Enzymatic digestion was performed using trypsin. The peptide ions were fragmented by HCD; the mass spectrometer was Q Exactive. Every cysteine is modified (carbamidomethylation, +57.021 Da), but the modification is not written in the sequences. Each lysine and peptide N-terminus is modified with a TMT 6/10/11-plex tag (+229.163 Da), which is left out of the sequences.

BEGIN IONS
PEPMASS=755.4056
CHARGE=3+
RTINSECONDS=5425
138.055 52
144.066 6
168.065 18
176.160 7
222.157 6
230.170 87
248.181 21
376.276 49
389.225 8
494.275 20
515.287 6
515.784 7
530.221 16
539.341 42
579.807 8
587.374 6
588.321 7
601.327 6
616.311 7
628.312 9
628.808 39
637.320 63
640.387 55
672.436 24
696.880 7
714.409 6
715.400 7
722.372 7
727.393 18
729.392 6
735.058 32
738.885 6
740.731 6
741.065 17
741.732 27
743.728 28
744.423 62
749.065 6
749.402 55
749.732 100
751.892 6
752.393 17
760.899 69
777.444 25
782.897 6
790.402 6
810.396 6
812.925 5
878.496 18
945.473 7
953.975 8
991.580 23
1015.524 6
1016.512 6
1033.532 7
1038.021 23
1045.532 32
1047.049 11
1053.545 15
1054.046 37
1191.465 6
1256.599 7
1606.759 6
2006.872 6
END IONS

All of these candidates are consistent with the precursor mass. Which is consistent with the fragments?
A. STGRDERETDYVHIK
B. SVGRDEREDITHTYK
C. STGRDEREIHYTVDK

Answer: B

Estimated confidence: 0.99
Fragment assignments:
| m/z | ion |
|---|---|
| 376.276 | y1 |
| 539.341 | y2 |
| 640.387 | y3 |
| 777.444 | y4 |
| 389.225 | y4^2 |
| 878.496 | y5 |
| 991.580 | y6 |
| 760.899 | y10^2 |
| 744.423 | b5 |
| 515.287 | b7^2 |
| 579.807 | b8^2 |
| 637.320 | b9^2 |
| 812.925 | b12^2 |
| 751.892 | y10-H2O^2 |
| 752.393 | y10-NH3^2 |
| 727.393 | b5-NH3 |
| 1256.599 | b9-NH3 |
| 628.312 | b9-H2O^2 |
| 628.808 | b9-NH3^2 |
| 749.402 | precursor-H2O^3 |
| 749.732 | precursor-NH3^3 |
| 530.221 | internal-DERE |
| 230.170 | tag ion |
| 515.784 | b7^2 13C |